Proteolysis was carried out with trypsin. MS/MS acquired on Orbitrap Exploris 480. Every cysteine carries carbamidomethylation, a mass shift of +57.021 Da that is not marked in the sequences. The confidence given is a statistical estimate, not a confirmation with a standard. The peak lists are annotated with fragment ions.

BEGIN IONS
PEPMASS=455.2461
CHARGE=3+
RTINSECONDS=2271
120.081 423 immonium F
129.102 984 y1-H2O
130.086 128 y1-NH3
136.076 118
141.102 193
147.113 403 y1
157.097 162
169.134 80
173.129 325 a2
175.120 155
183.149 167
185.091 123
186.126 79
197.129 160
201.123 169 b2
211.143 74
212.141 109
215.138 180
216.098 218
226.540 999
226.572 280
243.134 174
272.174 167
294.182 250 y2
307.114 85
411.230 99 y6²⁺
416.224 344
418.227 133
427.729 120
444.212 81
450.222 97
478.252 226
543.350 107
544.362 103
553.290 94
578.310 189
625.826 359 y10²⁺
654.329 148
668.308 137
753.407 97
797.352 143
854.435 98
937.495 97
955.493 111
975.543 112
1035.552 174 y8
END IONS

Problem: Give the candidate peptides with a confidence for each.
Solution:
1. ISQVDEREIFK (confidence 0.98)

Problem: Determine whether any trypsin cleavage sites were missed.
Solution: Cleavage did not occur after R7; the total is 1.